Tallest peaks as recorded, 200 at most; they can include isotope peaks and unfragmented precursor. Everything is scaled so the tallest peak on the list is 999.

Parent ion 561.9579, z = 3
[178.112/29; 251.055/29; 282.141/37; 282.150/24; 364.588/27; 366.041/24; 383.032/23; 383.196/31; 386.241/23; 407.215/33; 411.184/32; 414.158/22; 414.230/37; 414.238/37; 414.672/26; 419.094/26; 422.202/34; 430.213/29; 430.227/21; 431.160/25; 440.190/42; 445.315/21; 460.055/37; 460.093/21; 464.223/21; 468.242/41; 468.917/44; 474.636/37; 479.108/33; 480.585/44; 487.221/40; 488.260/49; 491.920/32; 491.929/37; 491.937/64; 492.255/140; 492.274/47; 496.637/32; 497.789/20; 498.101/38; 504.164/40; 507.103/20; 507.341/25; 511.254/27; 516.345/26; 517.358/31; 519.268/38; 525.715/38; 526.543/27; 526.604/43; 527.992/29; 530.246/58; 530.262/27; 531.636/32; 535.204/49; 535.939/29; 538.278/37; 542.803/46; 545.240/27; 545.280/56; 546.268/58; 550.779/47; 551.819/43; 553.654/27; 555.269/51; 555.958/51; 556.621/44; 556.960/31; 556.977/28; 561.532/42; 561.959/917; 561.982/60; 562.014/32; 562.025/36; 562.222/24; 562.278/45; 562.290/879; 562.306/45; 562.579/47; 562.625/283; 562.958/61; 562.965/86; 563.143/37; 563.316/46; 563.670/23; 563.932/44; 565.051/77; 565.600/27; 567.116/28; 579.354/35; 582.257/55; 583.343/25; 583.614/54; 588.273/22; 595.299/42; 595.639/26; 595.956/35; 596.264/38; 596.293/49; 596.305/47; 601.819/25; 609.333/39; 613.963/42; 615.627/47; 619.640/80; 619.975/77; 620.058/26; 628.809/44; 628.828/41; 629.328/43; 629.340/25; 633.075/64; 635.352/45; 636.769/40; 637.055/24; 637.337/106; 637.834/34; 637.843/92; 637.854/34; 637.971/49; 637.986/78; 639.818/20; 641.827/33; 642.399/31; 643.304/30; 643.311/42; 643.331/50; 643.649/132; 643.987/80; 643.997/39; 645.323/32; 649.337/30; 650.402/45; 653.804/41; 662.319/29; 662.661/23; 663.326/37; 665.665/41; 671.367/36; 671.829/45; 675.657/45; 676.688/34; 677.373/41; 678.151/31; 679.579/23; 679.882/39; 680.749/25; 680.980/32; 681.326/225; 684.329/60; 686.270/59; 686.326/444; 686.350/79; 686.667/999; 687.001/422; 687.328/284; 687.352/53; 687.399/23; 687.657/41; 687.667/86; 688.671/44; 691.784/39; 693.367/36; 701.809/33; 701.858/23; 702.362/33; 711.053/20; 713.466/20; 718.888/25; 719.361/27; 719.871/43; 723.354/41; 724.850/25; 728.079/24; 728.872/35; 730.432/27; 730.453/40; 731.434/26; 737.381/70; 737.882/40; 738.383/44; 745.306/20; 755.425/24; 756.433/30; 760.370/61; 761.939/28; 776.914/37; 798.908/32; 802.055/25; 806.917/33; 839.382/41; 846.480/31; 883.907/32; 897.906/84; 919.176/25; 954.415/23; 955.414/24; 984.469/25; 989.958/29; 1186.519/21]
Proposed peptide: [Gln->pyro-Glu]-QVAEGNKEDVDKAVKA
Estimated confidence: 90%
Molecular formula: C71H118N20O27 | Error: +2.6 ppm | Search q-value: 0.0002 | From protein: Aldehyde dehydrogenase, mitochondrial (Aldh2, P47738) | Protein positions: 69-84 | Neutral mass: 1682.852 Da | Stretches of unproven order: Q1-V2, G5-N6, K7-E8, V10-D11, K12-A13, V14-A16
Fragment matches: 561.959 is precursor 3+; 637.337 is y12 2+; 637.843 is y12 2+ isotope; 737.381 is y14 2+; 684.329 is b13 2+; 582.257 is b6; 555.958 is precursor-H2O 3+; 542.803 is y10-H2O 2+; 738.383 is y14 2+ 2nd isotope; 551.819 is y10 2+; 629.328 is y12-NH3 2+ isotope; 468.242 is y13 3+; 628.828 is y12-NH3 2+; 839.382 is b8; 730.453 is y7; 737.882 is y14 2+ isotope; 282.141 is b3; 414.238 is y8-H2O 2+; 728.872 is y14-NH3 2+; 637.834 is y12 2+ isotope; 702.362 is y13 2+ isotope; 491.920 is y14 3+; 411.184 is b4; 383.196 is a4; 516.345 is y5; 724.850 is b14-H2O 2+; 955.414 is b9 isotope; 701.858 is y13 2+; 954.415 is b9

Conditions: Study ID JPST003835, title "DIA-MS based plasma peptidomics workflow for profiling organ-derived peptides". Sample species: Mus musculus. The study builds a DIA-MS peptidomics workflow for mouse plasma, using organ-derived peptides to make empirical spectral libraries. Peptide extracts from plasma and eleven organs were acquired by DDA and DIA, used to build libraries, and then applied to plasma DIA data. No enzymatic digestion preceded the measurement of these peptides. Recorded on timsTOF HT.